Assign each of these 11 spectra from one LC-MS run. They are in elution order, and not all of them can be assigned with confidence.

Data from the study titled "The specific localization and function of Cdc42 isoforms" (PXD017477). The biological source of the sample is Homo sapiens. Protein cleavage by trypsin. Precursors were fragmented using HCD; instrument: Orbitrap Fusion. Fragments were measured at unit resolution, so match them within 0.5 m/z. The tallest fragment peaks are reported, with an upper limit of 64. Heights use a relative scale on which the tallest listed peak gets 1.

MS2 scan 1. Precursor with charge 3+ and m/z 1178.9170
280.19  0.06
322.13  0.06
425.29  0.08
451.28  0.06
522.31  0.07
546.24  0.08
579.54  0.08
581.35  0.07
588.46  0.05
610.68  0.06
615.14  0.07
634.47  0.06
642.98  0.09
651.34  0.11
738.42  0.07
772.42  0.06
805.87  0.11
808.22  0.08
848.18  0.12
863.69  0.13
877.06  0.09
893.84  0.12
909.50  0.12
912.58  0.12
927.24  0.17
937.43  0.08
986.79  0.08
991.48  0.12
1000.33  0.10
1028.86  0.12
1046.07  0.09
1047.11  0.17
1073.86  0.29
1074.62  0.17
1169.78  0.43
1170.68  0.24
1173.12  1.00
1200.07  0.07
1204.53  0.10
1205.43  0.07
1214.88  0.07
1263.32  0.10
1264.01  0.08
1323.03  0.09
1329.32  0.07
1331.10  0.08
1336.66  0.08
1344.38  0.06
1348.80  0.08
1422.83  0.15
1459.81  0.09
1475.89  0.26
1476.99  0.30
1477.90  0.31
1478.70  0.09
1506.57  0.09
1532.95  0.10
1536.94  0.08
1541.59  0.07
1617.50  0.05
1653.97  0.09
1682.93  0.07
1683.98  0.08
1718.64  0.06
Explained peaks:
522.31 → y4
651.34 → y5
1422.83 → y12
1682.93 → y14
1028.86 → y17^2
1348.80 → y22^2
1541.59 → y26^2
1073.86 → y27^3
581.35 → b5
877.06 → b15^2
1000.33 → b17^2
1263.32 → b22^2
1506.57 → b26^2
425.29 → a4
1204.53 → b11-H2O or b21-H2O^2
1683.98 → y14 13C
Possible peptides:
1. MPSHQGAEQQQQQHHVFISQVVTEKEFLSR isolated at M+1 - 0.85
Modified residues: none | Calculated monoisotopic mass: 3532.7270 Da | Bond coverage: 12 of 29

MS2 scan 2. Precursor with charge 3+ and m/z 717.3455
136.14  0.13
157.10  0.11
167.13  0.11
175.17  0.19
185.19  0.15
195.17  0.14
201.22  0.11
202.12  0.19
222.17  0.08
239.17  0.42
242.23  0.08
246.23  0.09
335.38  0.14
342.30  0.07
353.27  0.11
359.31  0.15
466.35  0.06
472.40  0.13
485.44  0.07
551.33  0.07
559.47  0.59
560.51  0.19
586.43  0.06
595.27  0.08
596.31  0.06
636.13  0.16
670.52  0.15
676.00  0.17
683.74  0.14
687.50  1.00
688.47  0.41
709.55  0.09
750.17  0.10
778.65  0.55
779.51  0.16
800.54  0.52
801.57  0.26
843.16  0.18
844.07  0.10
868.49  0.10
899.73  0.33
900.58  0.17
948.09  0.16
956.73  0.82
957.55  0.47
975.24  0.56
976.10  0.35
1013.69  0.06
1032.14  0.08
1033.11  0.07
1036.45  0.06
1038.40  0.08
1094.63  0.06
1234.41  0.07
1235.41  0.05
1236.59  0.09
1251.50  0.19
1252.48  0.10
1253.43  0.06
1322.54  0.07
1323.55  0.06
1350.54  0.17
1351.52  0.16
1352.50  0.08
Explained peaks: no ion series assigned
Possible peptides: no reliable match

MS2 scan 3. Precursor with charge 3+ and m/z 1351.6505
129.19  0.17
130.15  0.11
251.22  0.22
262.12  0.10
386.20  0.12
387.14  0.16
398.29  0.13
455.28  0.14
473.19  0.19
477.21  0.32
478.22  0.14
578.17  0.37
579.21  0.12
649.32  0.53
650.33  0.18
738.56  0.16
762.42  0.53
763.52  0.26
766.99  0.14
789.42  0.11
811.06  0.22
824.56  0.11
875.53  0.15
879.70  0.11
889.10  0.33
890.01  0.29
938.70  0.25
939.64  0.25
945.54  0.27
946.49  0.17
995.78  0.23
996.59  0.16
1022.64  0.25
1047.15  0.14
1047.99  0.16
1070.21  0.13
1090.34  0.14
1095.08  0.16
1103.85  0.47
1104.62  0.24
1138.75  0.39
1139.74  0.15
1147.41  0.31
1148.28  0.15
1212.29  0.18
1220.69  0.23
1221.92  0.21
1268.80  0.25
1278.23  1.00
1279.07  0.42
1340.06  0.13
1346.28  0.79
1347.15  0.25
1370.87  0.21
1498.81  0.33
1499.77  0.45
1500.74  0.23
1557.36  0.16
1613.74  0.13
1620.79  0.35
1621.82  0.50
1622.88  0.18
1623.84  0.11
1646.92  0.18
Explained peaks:
262.12 → y2
477.21 → y5
578.17 → y6
649.32 → y7
762.42 → y8
875.53 → y9
1022.64 → y10
1498.81 → y14
1613.74 → y15
1557.36 → y29^2
738.56 → b14^2
824.56 → b16^2
889.10 → b17^2
938.70 → b18^2
995.78 → b19^2
1047.15 → b20^2
1103.85 → b21^2
1147.41 → b22^2
1278.23 → b24^2
129.19 → y1-H2O
386.20 → b4-H2O
387.14 → b4-NH3
473.19 → b5-H2O
1220.69 → b23^2 or y12-H2O
478.22 → y5 13C
579.21 → y6 13C
650.33 → y7 13C
763.52 → y8 13C
Possible peptides:
1. SNTTSKPSHLVDAHTAEVNCLSFN[+0.9840]PYSEFILATGSADK - 0.45
2. SNTTSKPSHLVDAHTAEVNCLSFNPYSEFILATGSADK isolated at M+1 - 0.15
3. SNTTSKPSHLVDAHTAEVN[+0.9840]CLSFNPYSEFILATGSADK - 0.15

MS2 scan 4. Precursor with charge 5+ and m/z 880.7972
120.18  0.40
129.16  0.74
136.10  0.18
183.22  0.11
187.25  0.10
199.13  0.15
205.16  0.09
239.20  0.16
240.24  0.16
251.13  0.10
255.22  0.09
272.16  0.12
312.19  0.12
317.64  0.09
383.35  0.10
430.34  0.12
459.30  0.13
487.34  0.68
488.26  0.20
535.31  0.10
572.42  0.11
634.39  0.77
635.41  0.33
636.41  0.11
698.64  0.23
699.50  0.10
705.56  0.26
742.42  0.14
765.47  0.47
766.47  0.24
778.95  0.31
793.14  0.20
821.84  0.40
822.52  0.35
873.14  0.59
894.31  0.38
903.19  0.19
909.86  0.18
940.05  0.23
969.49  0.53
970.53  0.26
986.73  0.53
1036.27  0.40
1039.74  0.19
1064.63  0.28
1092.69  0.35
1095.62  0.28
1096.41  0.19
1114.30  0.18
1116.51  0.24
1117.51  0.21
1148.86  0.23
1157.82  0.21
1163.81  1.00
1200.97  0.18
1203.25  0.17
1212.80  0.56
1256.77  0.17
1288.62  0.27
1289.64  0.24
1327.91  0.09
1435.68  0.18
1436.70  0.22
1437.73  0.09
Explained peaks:
272.16 → y2
187.25 → y3^2
430.34 → y4
487.34 → y5
634.39 → y6
317.64 → y6^2
765.47 → y7
383.35 → y7^2
969.49 → y9
1116.51 → y10
1288.62 → y12
1435.68 → y13
821.84 → y22^3
1436.70 → y26^2
1200.97 → y33^3
129.16 → b2^2
535.31 → b4
894.31 → b24^3
940.05 → b25^3
255.22 → y2-NH3
239.20 → b2-H2O
240.24 → b2-NH3
793.14 → b14^2 or y21^3
120.18 → imm(F)
136.10 → imm(Y)
488.26 → y5 13C
635.41 → y6 13C
766.47 → y7 13C
970.53 → y9 13C
1117.51 → y10 13C
1289.64 → y12 13C
Possible peptides:
1. KQYDTYGEEGLKDGHQSSHGDIFSHFFGDFGFMFGGTPR isolated at M+1 - 0.85
Modified residues: none | Calculated monoisotopic mass: 4397.9501 Da | Bond coverage: 17 of 38

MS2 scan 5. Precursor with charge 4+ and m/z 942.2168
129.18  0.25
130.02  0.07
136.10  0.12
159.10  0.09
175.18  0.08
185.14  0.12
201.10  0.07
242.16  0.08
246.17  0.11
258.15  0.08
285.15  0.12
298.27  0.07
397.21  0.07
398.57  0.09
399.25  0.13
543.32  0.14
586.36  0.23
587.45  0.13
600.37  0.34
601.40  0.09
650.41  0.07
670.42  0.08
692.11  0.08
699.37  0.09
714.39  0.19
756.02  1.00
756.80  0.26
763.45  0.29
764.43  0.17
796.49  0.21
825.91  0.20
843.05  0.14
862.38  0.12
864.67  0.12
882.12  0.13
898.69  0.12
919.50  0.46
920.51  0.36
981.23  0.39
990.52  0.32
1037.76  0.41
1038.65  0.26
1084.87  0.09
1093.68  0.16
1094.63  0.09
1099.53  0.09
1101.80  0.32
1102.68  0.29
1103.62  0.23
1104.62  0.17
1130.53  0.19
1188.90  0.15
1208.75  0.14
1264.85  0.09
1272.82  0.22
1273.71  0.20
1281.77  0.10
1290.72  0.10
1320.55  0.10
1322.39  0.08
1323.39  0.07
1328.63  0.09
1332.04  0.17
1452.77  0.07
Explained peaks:
246.17 → y2
543.32 → y5
600.37 → y6
763.45 → y7
862.38 → y8
919.50 → y9
990.52 → y10
1103.62 → y11
285.15 → b2
650.41 → b11^2
981.23 → b18^2
1037.76 → b19^2
692.11 → b19^3
1101.80 → b20^2
825.91 → b23^3
1281.77 → b24^2
129.18 → y1-H2O
136.10 → imm(Y)
601.40 → y6 13C
764.43 → y7 13C
1104.62 → y11 13C
Possible peptides:
1. HFACEQNLLSRPDGSASFLQGDTSVLAGVYGPAEVK isolated at M+2 - 0.70
2. HFACEQN[+0.9840]LLSRPDGSASFLQGDTSVLAGVYGPAEVK isolated at M+1 - 0.10
A deamidated peptide is hard to tell from a heavier isotope of the unmodified one.

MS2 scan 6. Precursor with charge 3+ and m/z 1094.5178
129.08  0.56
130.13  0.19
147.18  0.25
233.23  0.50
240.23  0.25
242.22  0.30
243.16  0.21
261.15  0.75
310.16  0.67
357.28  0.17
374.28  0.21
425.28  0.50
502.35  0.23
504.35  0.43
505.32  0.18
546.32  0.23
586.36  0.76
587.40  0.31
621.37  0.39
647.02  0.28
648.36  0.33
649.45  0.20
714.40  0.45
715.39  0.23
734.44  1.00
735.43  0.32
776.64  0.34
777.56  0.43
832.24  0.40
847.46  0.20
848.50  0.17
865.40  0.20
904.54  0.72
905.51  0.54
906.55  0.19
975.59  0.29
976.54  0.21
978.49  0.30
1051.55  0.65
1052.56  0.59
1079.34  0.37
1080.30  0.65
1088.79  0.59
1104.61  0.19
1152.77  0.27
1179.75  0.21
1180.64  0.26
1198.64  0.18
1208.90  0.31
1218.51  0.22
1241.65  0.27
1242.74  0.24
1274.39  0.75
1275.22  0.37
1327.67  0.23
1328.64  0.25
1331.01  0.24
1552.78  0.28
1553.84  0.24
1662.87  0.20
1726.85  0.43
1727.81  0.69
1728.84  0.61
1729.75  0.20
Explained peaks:
147.18 → y1
310.16 → y2
425.28 → y3
904.54 → y8
975.59 → y9
1104.61 → y10
1241.65 → y11
1208.90 → y21^2
1331.01 → y23^2
1051.55 → y27^3
621.37 → b5
865.40 → b7
978.49 → b8
1552.78 → y14-NH3
240.23 → b2-H2O
734.44 → y6 or b6
847.46 → y7 or b7-H2O
1274.39 → y22^2 or b22^2
976.54 → y9 13C
1242.74 → y11 13C
1553.84 → y14-NH3 13C
Possible peptides:
1. KEFTDLMIEMEDQTNDVHEAGIPVLDYK isolated at M+1 - 0.80
2. KEFTDLMIEMEDQTN(deam)DVHEAGIPVLDYK - 0.05

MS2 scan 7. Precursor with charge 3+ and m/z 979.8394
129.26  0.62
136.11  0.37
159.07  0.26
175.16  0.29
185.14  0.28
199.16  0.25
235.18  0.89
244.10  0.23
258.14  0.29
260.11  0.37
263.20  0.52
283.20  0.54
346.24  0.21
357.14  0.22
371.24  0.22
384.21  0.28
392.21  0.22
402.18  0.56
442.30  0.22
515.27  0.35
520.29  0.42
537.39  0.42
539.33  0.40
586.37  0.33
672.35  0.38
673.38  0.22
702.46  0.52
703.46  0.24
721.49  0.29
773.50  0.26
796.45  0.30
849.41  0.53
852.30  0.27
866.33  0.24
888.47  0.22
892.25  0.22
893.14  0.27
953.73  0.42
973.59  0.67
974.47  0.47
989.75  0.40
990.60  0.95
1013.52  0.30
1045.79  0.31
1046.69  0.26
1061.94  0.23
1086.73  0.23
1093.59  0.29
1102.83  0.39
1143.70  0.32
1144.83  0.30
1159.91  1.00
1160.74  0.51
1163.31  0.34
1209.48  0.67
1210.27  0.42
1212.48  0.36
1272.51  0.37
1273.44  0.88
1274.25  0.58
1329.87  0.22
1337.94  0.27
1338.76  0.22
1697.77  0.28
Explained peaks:
537.39 → y5
721.49 → y7
849.41 → y8
1093.59 → y10
989.75 → y17^2
1102.83 → y19^2
1159.91 → y20^2
1209.48 → y21^2
1273.44 → y23^2
263.20 → b2
392.21 → b3
520.29 → b5
866.33 → b15^2
129.26 → y1-H2O
235.18 → a2
136.11 → imm(Y)
Possible peptides:
1. DFEGAVDLLDKLN(deam)HYLEDKPSPPPVK - 0.45
2. DFEGAVDLLDKLNHYLEDKPSPPPVK isolated at M+1 - 0.40
A deamidated peptide is hard to tell from a heavier isotope of the unmodified one.

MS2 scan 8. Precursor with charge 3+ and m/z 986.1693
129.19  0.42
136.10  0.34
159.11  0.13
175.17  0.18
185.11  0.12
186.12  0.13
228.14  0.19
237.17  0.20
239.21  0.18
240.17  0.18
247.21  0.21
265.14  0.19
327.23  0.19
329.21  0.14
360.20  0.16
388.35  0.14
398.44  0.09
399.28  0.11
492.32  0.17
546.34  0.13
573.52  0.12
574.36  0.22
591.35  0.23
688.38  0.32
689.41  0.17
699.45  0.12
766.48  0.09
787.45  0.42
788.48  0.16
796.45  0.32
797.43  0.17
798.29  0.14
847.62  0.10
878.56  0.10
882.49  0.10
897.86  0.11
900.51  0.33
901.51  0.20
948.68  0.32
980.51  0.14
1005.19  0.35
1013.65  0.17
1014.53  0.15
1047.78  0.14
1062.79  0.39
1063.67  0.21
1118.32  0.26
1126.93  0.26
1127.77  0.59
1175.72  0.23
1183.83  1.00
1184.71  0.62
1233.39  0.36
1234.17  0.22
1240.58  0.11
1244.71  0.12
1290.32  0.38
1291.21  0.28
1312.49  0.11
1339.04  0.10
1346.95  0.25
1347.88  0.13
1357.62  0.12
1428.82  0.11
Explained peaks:
175.17 → y1
388.35 → y3
574.36 → y4
688.38 → y5
787.45 → y6
900.51 → y7
1013.65 → y8
1357.62 → y11
1428.82 → y12
948.68 → y17^2
1005.19 → y18^2
1062.79 → y19^2
1183.83 → y21^2
1233.39 → y22^2
1290.32 → y23^2
1346.95 → y24^2
265.14 → b2
492.32 → b4
591.35 → b5
882.49 → y7-H2O
360.20 → b3-H2O
237.17 → a2
980.51 → prec-H2O^3
136.10 → imm(Y)
159.11 → imm(W)
689.41 → y5 13C
788.48 → y6 13C
901.51 → y7 13C
Possible peptides:
1. YTLNVLEDLGD(-h2o)GQKANDDIIVNWVNR - 0.75
2. YTLNVLED(-h2o)LGDGQKANDDIIVNWVNR - 0.05
The doubt is over which residue is modified.

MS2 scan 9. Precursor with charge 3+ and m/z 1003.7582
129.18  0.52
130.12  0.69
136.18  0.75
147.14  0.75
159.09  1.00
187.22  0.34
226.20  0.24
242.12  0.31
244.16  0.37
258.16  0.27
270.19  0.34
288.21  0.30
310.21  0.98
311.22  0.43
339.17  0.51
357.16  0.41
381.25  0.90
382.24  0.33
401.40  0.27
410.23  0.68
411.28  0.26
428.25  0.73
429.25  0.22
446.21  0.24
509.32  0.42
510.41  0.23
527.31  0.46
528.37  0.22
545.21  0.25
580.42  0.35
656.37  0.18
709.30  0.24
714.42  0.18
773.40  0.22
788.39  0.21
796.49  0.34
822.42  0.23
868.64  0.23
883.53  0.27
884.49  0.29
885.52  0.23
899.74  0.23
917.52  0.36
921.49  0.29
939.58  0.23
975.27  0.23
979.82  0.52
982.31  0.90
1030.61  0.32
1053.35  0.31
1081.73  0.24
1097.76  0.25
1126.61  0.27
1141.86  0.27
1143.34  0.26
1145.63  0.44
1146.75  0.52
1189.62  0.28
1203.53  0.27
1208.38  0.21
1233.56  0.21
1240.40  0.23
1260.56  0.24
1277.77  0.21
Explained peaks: no ion series assigned
Possible peptides: none found

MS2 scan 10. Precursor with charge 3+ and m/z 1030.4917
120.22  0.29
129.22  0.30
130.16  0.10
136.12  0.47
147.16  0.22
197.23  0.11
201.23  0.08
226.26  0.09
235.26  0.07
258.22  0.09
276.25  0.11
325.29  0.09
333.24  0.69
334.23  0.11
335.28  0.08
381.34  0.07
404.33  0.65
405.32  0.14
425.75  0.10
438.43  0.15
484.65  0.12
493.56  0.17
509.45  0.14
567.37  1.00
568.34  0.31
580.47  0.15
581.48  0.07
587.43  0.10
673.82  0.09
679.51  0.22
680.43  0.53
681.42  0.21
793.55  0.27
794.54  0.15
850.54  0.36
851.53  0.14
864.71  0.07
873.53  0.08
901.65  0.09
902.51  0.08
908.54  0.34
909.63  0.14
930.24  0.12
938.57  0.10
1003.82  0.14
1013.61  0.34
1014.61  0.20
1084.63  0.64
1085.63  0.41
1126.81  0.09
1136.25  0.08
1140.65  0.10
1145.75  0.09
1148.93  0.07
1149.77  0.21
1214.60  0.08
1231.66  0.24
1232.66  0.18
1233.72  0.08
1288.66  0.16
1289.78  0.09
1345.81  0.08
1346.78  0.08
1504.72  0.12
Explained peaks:
147.16 → y1
276.25 → y2
333.24 → y3
404.33 → y4
567.37 → y5
680.43 → y6
908.54 → y8
901.65 → y17^2
930.24 → y18^2
1003.82 → y19^2
226.26 → b2
325.29 → b3
438.43 → b4
509.45 → b5
580.47 → b6
679.51 → b7
850.54 → b9
425.75 → b9^2
1013.61 → b10
1084.63 → b11
1231.66 → b12
1288.66 → b13
1345.81 → b14
129.22 → y1-H2O
258.22 → y2-H2O
1214.60 → b12-NH3
793.55 → y7 or b8
120.22 → imm(F)
136.12 → imm(Y)
405.32 → y4 13C
568.34 → y5 13C
581.48 → b6 13C
681.42 → y6 13C
851.53 → b9 13C
909.63 → y8 13C
1014.61 → b10 13C
1085.63 → b11 13C
1232.66 → b12 13C
1289.78 → b13 13C
1346.78 → b14 13C
Possible peptides:
1. KPVIAAVNGYAFGGGCE[-18.0106]LAMM[+15.9949]CDIIYAGEK - 0.20
2. KPVIAAVNGYAFGGGCELAMM[+15.9949]CD[-18.0106]IIYAGEK - 0.10
The doubt is over which residue is modified.

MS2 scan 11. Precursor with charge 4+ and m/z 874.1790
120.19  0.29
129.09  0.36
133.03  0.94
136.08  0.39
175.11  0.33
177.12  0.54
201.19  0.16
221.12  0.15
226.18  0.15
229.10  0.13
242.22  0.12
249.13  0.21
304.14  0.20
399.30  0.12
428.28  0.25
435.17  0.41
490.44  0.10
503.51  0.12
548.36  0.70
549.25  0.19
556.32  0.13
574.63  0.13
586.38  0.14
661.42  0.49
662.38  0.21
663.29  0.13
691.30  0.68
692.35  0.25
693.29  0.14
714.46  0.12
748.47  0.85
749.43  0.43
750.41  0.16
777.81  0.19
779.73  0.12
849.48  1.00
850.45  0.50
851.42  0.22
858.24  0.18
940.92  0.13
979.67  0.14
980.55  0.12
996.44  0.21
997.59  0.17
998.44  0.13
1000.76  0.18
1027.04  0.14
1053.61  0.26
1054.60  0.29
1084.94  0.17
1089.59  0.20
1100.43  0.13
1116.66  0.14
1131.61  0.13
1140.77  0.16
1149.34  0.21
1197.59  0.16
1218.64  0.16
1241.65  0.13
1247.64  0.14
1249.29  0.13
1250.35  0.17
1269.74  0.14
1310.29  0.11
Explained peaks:
175.11 → y1
304.14 → y2
435.17 → y3
548.36 → y4
661.42 → y5
748.47 → y6
849.48 → y7
996.44 → y8
1053.61 → y9
1197.59 → y11
1100.43 → y21^2
1084.94 → y31^3
242.22 → b2
428.28 → b4
556.32 → b5
691.30 → b6
1149.34 → b22^2
1089.59 → b21-H2O^2
120.19 → imm(F)
549.25 → y4 13C
662.38 → y5 13C
692.35 → b6 13C
749.43 → y6 13C
850.45 → y7 13C
997.59 → y8 13C
Possible peptides:
1. KLADQC[+31.9898]TGLQGFLVFHSFGGGTGSGFTSLLMER - 0.35